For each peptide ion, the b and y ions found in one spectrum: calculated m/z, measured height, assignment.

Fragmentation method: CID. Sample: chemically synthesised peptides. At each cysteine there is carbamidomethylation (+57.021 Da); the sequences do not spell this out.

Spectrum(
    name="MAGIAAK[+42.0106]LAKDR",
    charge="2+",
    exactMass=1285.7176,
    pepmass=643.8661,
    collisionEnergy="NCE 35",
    mz_values=np.array([203.085,260.106,290.146,373.190,386.737,399.731,418.241,422.256,444.228,457.775,489.278,499.297,514.317,515.265,542.827,556.810,578.346,602.362,685.370,772.468,798.454,843.505,869.491,914.542,997.586,1027.626,1084.647,1112.613,1155.684]),
    intensity_values=np.array([0.09,0.25,0.19,0.04,0.02,0.06,0.16,0.07,0.04,0.24,0.31,0.02,0.13,0.12,0.62,0.02,0.27,0.28,0.09,0.32,0.10,0.56,0.08,1.00,0.04,0.07,0.11,0.28,0.04]),
    ann=["b2","b3","y2","b4","y6^2+","b8^2+","y3","y7^2+","b5","y8^2+","y4","b10^2+","y9^2+","b6","y10^2+","b11^2+","y11^2+","y5","b7","y6","b8","y7","b9","y8","b10","y9","y10","b11","y11"]
)

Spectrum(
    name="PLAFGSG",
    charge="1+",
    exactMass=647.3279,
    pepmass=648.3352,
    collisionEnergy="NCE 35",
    mz_values=np.array([211.144,220.093,282.181,367.161,429.250,438.198,486.271,551.282,573.303]),
    intensity_values=np.array([0.27,0.05,0.92,0.31,0.95,0.45,0.62,0.08,1.00]),
    ann=["b2","y3","b3","y4","b4","y5","b5","y6","b6"]
)

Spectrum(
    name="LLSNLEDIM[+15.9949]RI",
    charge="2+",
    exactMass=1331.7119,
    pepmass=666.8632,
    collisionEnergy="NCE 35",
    mz_values=np.array([227.175,288.203,314.207,332.178,396.700,428.250,435.238,453.242,510.263,541.334,548.323,553.779,601.316,610.321,785.404,792.392,898.488,905.476,1019.519,1045.523,1106.551,1201.625]),
    intensity_values=np.array([0.05,0.02,0.03,0.01,0.01,0.03,0.01,0.02,0.02,0.09,0.31,0.14,1.00,0.20,0.42,0.24,0.01,0.08,0.05,0.02,0.16,0.02]),
    ann=["b2","y2","b3","y5^2+","y6^2+","b4","y3","y7^2+","y8^2+","b5","y4","y9^2+","b10^2+","y10^2+","b7","y6","b8","y7","y8","b9","y9","b10"]
)

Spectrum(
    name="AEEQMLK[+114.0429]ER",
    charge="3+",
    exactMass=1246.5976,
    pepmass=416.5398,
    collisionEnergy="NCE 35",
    mz_values=np.array([175.119,201.087,273.653,304.162,330.130,395.716,458.188,459.745,472.729,524.266,537.250,546.299,589.229,659.383,702.313,790.424]),
    intensity_values=np.array([0.12,0.49,0.20,0.35,0.30,0.38,0.19,0.09,0.03,1.00,0.03,0.65,0.60,0.16,0.08,0.07]),
    ann=["y1","b2","y3^2+","y2","b3","y5^2+","b4","y6^2+","b7^2+","y7^2+","b8^2+","y3","b5","y4","b6","y5"]
)

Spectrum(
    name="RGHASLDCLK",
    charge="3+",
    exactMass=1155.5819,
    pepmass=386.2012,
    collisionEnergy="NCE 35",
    mz_values=np.array([147.113,176.098,211.617,214.130,255.133,311.675,324.673,351.189,368.189,369.188,403.707,420.228,422.226,449.203,472.237,505.745,509.258,535.254,648.339,735.371,737.369,806.408]),
    intensity_values=np.array([0.07,0.22,0.22,0.07,0.44,0.07,0.07,1.00,0.15,0.48,0.26,0.30,0.15,0.26,0.04,0.11,0.15,0.52,0.48,0.44,0.04,0.11]),
    ann=["y1","b3^2+","b4^2+","b2","b5^2+","b6^2+","y5^2+","b3","y6^2+","b7^2+","y7^2+","y3","b4","b8^2+","y8^2+","b9^2+","b5","y4","y5","y6","b7","y7"]
)

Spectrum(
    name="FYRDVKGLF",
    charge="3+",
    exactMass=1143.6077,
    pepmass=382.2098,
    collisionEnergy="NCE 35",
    mz_values=np.array([166.086,282.181,291.637,311.139,336.192,341.171,405.219,417.745,433.730,464.287,467.240,490.272,499.277,563.355,582.267,681.336,809.430]),
    intensity_values=np.array([0.31,0.01,0.10,0.03,0.02,0.02,0.06,0.33,0.04,0.07,0.03,0.78,1.00,0.04,0.04,0.05,0.03]),
    ann=["y1","y5^2+","b4^2+","b2","y3","b5^2+","b6^2+","y7^2+","b7^2+","y4","b3","b8^2+","y8^2+","y5","b4","b5","b6"]
)